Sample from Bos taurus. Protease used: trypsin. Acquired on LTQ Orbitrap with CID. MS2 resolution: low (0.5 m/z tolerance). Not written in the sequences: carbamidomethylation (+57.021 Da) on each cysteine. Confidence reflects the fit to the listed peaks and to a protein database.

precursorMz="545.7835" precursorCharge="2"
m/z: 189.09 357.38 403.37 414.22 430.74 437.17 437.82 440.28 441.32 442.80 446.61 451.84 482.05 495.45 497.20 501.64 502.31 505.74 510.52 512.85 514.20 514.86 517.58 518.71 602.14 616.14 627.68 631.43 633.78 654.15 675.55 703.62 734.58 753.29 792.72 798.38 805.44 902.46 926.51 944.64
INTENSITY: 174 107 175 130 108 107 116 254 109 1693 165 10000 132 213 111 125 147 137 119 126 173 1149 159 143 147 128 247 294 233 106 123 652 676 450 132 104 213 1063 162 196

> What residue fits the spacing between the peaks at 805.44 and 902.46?
It works out to 97.02, which fits proline (P) (residue mass 97.05).

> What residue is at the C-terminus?
K (lysine).

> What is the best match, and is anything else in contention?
{"TSPATMQVQK": "high, 99%"}

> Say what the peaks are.
y8(2+) = 451.84; y8-H2O(2+) = 442.80; y8 = 902.46; y6 = 734.58; b5-H2O = 440.28; y7 = 805.44; y9(2+) = 495.45

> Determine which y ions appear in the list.
y6, y7, y8 and y9.

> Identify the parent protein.
Microtubule-associated protein tau (MAPT, P29172), residues 172 to 181.

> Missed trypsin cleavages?
None present.

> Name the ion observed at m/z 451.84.
The signal at m/z 451.84 corresponds to y8(2+), namely the last 8 residues (PATMQVQK), charge 2+.